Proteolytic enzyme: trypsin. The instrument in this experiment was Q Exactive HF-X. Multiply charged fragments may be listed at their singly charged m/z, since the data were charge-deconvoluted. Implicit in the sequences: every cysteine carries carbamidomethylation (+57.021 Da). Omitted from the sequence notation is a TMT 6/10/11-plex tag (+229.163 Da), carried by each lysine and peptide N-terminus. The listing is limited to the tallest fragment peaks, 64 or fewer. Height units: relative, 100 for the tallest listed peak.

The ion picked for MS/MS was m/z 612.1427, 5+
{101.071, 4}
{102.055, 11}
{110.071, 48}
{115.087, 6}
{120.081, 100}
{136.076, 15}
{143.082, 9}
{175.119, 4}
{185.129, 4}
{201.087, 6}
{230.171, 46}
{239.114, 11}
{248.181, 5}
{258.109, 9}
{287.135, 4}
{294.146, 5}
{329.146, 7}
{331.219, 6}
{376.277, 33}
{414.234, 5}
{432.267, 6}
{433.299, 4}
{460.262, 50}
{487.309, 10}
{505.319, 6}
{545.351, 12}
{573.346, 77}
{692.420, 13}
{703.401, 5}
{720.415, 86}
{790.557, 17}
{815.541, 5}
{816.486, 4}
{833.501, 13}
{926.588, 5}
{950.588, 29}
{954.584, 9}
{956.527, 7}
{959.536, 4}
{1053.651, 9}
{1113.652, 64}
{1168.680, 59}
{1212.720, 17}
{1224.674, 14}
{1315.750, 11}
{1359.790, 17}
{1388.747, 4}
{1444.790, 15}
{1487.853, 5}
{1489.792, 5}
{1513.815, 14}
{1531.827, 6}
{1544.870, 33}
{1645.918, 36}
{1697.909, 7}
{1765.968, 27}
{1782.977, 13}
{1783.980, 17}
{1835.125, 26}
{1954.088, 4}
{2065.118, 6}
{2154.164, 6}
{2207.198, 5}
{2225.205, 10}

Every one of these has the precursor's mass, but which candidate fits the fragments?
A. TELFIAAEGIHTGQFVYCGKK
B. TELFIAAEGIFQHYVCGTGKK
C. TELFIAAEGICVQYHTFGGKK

A
The b and y ion matches total 16 for A, 8 for B and 8 for C.

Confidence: confident, 99%
Marked peaks: y1+ at 376.277 | y3+ at 790.557 | y4+ at 950.588 | y5+ at 1113.652 | y6+ at 1212.720 | y7+ at 1359.790 | y8+ at 1487.853 | y9+ at 1544.870 | y10+ at 1645.918 | y11+ at 1782.977 | b1+ at 331.219 | b2+ at 460.262 | b3+ at 573.346 | b4+ at 720.415 | b5+ at 833.501 | b14+ at 1697.909 | a2+ at 432.267 | a3+ at 545.351 | a4+ at 692.420 | internal AA-CO at 115.087 | internal AA at 143.082 | internal IA at 185.129 | internal AE at 201.087 | internal HT at 239.114 | internal AEG at 258.109 | internal TGQ at 287.135 | internal AAEG at 329.146 | imm Q at 101.071 | imm E at 102.055 | imm H at 110.071 | imm F at 120.081 | imm Y at 136.076 | whole tag at 230.171 | y11+ isotope at 1783.980